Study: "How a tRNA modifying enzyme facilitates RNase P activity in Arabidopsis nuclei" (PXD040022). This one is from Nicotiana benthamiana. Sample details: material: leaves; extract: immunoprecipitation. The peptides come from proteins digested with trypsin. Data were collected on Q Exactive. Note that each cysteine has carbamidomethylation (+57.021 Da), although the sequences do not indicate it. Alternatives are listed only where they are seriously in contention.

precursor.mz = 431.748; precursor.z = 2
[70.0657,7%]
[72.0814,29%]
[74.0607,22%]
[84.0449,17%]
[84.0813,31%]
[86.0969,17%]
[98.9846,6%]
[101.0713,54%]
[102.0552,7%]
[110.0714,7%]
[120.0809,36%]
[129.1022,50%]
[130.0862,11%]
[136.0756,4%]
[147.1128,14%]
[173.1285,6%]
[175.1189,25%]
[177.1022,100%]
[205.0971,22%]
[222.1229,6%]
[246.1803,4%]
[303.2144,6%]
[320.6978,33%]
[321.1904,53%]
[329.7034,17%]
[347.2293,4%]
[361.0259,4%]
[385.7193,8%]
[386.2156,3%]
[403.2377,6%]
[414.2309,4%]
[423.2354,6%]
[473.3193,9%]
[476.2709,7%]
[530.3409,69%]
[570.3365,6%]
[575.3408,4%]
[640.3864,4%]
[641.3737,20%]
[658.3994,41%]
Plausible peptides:
1. GFQGGIKR 0.99
Molecular formula: C38H63N13O10; Explained intensity: 68%; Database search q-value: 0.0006; Measured neutral mass: 861.481 Da; Order not shown by the fragments: G5-I6
Fragment ions: a2 (177.1022) | y5 (530.3409) | Imm-Q (101.0713) | y6-NH3^2+ (321.1904) | y6 (658.3994) | Imm-F (120.0809) | Imm-K-NH3 (84.0813) | y1 (175.1189) | b2 (205.0971) | y6-NH3 (641.3737) | Imm-L/I (86.0969) | y6^2+ (329.7034) | Imm-Q-NH3 (84.0449) | y4 (473.3193) | y7^2+ (403.2377) | y2 (303.2144) | precursor-NH3^2+ (423.2354)